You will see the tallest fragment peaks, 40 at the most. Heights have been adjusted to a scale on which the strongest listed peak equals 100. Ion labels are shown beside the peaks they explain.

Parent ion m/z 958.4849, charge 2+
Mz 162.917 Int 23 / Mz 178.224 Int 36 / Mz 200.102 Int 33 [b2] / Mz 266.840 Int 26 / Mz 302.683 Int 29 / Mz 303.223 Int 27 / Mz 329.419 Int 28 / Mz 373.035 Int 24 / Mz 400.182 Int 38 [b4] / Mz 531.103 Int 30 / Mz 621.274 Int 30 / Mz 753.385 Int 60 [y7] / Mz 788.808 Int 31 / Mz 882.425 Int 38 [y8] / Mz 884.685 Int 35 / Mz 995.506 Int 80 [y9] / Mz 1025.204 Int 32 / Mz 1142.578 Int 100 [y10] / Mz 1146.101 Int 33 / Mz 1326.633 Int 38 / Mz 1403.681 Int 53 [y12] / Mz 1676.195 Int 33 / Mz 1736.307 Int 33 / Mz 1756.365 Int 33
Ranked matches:
- AQEALNFFLESSSLFGR (confidence 90%)
Modifications: none
Molecular formula: C87H130N22O27
Precursor mass error: +4.0 ppm
Intensity explained: 44%
Cleavages seen: 7 of 16
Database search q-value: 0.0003
Protein match: D-amino acid aminohydrolase (MSMEI_5982, I7FMA8)
Organism: Mycolicibacterium smegmatis
Order taken from the database: A1-Q2, E3-A4, N6-F7, S11-R17

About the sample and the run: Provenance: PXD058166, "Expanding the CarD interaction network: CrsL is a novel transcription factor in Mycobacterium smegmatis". Species sampled: Mycolicibacterium smegmatis. Recorded for this sample: material: cells; genotype: ApeB-FLAG; treatment: anhydrotetracycline induction; dose: 10 ng/mL anhydrotetracycline; time: stationary phase (24 h); medium: Middlebrook 7H9 with 0.2% glycerol and 0.05% Tween 80; extract: anti-FLAG immunoprecipitation eluate. Enzymatic digestion was performed using trypsin. MS/MS on Orbitrap Fusion Lumos, fragmentation by HCD.